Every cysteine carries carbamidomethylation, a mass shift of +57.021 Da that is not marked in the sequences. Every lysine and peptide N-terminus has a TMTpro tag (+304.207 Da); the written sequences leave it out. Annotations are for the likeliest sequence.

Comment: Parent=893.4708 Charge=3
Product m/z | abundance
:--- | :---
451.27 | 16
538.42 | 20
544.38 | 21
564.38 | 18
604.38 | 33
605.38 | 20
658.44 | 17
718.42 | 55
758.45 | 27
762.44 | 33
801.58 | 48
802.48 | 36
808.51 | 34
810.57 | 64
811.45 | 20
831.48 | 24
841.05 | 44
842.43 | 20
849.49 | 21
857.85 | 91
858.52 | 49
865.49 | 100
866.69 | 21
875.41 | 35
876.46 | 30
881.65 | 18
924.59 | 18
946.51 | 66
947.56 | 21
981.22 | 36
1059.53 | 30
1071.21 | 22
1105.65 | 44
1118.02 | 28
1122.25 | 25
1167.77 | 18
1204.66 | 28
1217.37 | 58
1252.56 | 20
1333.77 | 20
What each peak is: 604.38: y5, 718.42: y6, 831.48: y7, 946.51: y8, 1059.53: y9, 808.51: b5, 1105.65: b8, 1204.66: b9, 1333.77: b10, 810.57: b13^2, 924.59: b15^2, 981.22: b16^2, 1118.02: b18^2, 1167.77: b19^2, 1217.37: b20^2, 1252.56: b21^2, 1122.25: y21-18^2, 801.58: b13-18^2, 947.56: y8 M+1
Proposed sequence: IESSSPTVVEGQTLDLNCVVAR, probability 90%
Mods: only the fixed ones
Calculated mass: 2677.3917 Da
Mass error: -0.4 ppm
Backbone bonds with an ion: 13 of 21
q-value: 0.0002
Organism: Homo sapiens
Neutral mass: 2677.391 Da

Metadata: Source species: Homo sapiens. The sample: material: retina (macular punch inferior to fovea); mixed in multiplex: post-mortem interval 12 h and 18 h, 7 donors; fraction: high pH fraction 21% acetonitrile. The digest was prepared with trypsin. Spectra were recorded on Orbitrap Eclipse using CID fragmentation. Fragment masses are of low resolution, good to about 0.5 m/z.